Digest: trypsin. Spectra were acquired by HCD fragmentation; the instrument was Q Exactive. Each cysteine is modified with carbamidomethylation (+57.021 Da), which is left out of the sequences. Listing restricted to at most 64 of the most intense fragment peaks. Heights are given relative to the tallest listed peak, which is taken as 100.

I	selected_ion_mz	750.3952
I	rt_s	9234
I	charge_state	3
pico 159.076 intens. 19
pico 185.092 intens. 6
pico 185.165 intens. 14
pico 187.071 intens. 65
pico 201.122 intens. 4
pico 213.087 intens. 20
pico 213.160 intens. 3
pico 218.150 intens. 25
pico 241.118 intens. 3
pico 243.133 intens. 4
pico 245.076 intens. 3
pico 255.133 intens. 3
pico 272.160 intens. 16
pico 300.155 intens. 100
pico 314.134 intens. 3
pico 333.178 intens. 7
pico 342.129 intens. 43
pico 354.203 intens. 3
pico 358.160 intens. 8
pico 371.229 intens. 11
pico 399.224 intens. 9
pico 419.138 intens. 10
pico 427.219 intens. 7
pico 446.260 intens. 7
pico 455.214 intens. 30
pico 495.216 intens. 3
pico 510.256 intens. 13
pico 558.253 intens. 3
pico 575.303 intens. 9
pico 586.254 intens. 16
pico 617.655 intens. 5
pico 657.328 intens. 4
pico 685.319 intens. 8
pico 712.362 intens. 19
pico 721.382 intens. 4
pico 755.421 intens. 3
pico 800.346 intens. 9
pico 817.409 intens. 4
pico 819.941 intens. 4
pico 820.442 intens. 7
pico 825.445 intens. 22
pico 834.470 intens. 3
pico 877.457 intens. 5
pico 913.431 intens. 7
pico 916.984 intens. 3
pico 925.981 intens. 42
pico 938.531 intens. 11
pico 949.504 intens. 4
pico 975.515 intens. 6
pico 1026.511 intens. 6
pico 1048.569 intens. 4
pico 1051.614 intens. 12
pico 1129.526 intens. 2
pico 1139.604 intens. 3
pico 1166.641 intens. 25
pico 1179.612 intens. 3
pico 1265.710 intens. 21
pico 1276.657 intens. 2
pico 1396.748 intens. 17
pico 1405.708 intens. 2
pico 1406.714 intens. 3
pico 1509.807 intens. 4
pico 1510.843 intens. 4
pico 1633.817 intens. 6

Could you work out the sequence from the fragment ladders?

The precursor ion (m/z 750.3952, charge 3+) has a neutral mass of 2248.164 Da.

Starting from water plus a proton (19.018), the y series reads from the C-terminus:
y2 218.150: +199.132 = a gap (could be A + K, in either order)
y3 333.178: +115.028 = D
y4 446.260: +113.082 = L/I
y5 575.303: +129.043 = E
y6 712.362: +137.059 = H
y7 825.445: +113.083 = L/I
y8 938.531: +113.086 = L/I
y9 1051.614: +113.083 = L/I
y10 1166.641: +115.027 = D
y11 1265.710: +99.069 = V
y12 1396.748: +131.038 = M
From the last y ion up to MH+: 852.42 = a gap of unknown composition

Series: b; read from: N-terminus; start: a proton (1.007):
b ion 187.071: +186.064 = a gap (could be W, or A + D, or E + G, in either order)
b ion 300.155: +113.084 = L/I
b ion 399.224: +99.069 = V

Given the precursor mass, the b ion at 399.224 and the y ion at 1396.748 break bonds that are 454.21 apart: a gap of unknown composition

Reading, N- to C-terminus: [186.064 Da]LV[454.21 Da]MVDLLLHELD[199.132 Da] (unresolved stretches are given as masses). L = Leu or Ile.

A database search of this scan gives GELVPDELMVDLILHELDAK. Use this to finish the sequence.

GE accounts for the 186.064 gap (calc. 186.064).
PDEL accounts for the 454.21 gap (calc. 454.206).
AK accounts for the 199.132 gap (calc. 199.132).
The whole peptide comes to 2248.166 Da, against 2248.164 measured.

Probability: 99%
Assignments:
  300.16 b3
  187.07 b2
  342.13 internal-PDE
  925.98 y16^2+
  455.21 internal-PDEL
  1166.64 y10
  218.15 y2
  825.45 y7
  1265.71 y11
  213.09 internal-PD
  159.08 a2
  712.36 y6
  1396.75 y12
  272.16 a3
  586.25 internal-PDELM
  185.17 internal-LV-28
  1051.61 y9
  371.23 a4
  938.53 y8
  575.30 y5
  399.22 b4
  685.32 internal-PDELMV
  358.16 internal-DEL
  333.18 y3
  446.26 y4
  820.44 y14^2+ 13C
  975.52 y17^2+
  185.09 internal-PD-28
  877.46 y15^2+
  819.94 y14^2+
  243.13 internal-EL
  201.12 y2-17
  495.22 internal-HELD
  245.08 internal-DE
  916.98 y16-18^2+
  755.42 y13^2+
  213.16 internal-LV
  1406.71 b13-18